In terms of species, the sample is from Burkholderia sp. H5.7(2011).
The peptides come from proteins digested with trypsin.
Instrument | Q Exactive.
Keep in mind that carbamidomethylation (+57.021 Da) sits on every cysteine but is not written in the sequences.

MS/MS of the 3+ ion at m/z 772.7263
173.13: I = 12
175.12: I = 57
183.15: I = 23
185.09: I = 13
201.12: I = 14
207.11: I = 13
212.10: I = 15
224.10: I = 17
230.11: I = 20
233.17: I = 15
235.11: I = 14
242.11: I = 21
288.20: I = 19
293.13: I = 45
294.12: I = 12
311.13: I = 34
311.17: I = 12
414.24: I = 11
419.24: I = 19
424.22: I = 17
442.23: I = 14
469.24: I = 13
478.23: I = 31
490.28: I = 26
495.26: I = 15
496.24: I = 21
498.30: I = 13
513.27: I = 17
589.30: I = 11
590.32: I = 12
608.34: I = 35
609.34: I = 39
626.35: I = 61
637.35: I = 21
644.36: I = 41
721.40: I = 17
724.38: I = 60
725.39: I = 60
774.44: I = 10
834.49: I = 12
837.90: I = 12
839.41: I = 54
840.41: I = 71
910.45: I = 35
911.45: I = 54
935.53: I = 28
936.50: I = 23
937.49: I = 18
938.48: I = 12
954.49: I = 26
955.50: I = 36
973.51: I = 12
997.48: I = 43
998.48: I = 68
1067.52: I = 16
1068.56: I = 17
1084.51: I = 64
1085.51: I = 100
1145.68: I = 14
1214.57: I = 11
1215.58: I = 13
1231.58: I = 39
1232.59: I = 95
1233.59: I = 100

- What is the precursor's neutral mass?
  Applying (m/z − 1.00728) × 3 yields 2315.157 Da.

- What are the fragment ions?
  175.12 → y1+ +R
288.20 → y2+ +I
419.24 → y3+ +M
490.28 → y4+ +A
637.35 → y5+ +F
724.38 → y6+ +S
839.41 → y7+ +D
910.45 → y8+ +A
997.48 → y9+ +S
1084.51 → y10+ +S
1231.58 → y11+ +F
230.11 → b2+ +QT
644.36 → b6+
212.10 → b2-H2O+
311.17 → b3-H2O+
513.27 → b5-H2O+
626.35 → b6-H2O+
954.49 → b10-H2O+
1068.56 → b11-NH3+
224.10 → internal-PGS-H2O
242.11 → internal-PGS
589.30 → internal-PGSSIF

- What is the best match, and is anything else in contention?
  QTVTTLPGSSIFSSADSFAMIR [99%]